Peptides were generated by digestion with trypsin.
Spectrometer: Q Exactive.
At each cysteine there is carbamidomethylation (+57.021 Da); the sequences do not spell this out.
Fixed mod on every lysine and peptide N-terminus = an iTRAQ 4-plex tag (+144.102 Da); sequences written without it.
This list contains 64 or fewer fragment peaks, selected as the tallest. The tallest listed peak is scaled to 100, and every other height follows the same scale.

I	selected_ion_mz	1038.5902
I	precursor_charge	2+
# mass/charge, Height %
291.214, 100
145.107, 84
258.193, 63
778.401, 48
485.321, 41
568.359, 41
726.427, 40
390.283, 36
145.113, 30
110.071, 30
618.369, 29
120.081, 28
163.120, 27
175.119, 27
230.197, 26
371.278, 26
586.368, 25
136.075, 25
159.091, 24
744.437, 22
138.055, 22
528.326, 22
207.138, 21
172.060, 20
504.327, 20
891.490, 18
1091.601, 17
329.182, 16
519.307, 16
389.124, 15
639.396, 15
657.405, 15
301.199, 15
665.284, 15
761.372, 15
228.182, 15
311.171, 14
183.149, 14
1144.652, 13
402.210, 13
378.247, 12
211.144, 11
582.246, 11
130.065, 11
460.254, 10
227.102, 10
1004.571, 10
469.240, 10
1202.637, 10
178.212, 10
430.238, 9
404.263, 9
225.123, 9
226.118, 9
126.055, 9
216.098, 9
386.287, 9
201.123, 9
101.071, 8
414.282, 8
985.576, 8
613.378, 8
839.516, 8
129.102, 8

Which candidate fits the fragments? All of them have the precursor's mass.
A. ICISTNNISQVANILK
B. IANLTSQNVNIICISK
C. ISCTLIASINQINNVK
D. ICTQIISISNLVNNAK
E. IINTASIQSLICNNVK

The answer is E.

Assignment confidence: high, 99%
Marked peaks:
291.214  y1+ +K
390.283  y2+ +V
504.327  y3+ +N
618.369  y4+ +N
778.401  y5+ +C
891.490  y6+ +I
1004.571  y7+ +L
1091.601  y8+ +S
258.193  b1+ +I
371.278  b2+ +I
485.321  b3+ +N
586.368  b4+ +T
657.405  b5+ +A
744.437  b6+ +S
985.576  b8+ +IQ
761.372  y5-NH3+
1202.637  y9-NH3+
568.359  b4-H2O+
639.396  b5-H2O+
726.427  b6-H2O+
839.516  b7-H2O+
230.197  a1+
201.123  internal-SI
216.098  internal-NT
311.171  internal-INT-H2O
329.182  internal-INT
389.124  internal-CNN
101.071  immonium Q